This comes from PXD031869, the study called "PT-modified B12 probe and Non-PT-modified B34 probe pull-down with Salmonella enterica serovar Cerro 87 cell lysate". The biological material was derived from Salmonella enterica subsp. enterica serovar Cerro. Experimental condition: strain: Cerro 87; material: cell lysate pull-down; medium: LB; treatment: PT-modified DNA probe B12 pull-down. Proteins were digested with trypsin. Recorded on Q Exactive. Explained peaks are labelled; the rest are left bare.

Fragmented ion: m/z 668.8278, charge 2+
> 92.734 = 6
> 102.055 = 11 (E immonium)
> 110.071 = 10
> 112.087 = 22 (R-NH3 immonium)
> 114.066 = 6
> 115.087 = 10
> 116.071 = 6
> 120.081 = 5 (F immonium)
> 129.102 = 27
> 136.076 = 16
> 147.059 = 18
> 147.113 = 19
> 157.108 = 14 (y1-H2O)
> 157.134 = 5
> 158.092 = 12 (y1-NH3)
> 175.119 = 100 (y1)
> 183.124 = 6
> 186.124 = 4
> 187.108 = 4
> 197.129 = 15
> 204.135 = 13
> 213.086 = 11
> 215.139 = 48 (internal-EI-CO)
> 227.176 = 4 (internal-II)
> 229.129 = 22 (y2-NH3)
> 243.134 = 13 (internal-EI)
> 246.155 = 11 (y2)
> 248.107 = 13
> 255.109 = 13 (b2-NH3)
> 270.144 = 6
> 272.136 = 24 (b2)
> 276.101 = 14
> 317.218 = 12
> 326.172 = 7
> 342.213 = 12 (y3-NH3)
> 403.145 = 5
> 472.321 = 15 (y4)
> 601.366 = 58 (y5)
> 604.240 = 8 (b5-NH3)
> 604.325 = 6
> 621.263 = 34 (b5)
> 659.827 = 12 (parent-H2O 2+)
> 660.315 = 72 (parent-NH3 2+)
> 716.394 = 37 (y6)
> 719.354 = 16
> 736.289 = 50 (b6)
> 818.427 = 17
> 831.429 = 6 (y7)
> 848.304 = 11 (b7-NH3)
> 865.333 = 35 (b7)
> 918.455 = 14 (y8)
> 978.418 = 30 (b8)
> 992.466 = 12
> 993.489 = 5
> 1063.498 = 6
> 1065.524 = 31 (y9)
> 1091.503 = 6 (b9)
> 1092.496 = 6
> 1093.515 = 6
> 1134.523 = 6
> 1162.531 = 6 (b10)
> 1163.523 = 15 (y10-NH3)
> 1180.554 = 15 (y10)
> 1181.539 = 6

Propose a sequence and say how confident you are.
RDFSDDEIIAR
Reliability: very strong
Also possible: none